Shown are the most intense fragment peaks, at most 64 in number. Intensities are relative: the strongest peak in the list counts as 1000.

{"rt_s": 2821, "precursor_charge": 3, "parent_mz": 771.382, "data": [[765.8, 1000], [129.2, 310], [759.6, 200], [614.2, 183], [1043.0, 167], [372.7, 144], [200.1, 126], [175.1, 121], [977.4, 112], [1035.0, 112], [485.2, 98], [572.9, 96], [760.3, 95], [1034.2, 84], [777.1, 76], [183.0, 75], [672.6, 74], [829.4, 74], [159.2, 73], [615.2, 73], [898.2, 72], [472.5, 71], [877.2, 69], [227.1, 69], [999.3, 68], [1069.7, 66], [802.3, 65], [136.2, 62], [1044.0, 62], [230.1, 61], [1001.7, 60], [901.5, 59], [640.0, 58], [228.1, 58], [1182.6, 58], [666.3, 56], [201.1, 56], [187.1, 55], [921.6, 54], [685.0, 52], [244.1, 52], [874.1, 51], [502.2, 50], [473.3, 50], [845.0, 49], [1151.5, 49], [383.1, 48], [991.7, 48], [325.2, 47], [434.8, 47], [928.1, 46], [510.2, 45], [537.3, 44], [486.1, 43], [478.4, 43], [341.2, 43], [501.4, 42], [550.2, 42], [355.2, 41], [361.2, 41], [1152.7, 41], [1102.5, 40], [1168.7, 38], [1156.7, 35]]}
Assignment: QVGGLAEREVEAEAESYYRR (confidence 90%)
Elemental formula: C98H154N30O35
Theoretical neutral mass: 2311.1193 Da
Matched intensity: 42%
Bond coverage: 6 of 19
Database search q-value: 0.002
Protein: Phospholipid phosphatase-related protein type 3 (Plppr3, Q7TPB0)
Organism: Mus musculus
Precursor neutral mass: 2311.124 Da
Stretches of unproven order: Q1-V2, G3-E7, R8-E11, A12-E13, A14-E15, S16-R19
Interpreted peaks: 136.2 imm Y | 175.1 y1 | 200.1 a2 | 325.2 b4-NH3 | 372.7 y5++ | 572.9 y9++ | 614.2 y15-H2O+++ | 685.0 b13++ | 765.8 p-H2O+++ | 829.4 y13++ | 977.4 y16-H2O++ or y16-NH3++ | 1034.2 y18-H2O++ | 1043.0 y18++ | 1069.7 b19++ | 1168.7 b11

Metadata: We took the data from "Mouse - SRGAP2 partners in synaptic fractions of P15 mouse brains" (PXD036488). The sample was sourced from Mus musculus. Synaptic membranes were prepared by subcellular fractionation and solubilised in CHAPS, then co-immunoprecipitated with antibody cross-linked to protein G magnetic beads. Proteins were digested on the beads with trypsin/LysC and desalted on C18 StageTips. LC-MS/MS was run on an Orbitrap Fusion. Enzymatic digestion was performed using trypsin. Fragmentation by HCD; spectra measured on Orbitrap Fusion. The fragment scans are low resolution (about ±0.5 m/z).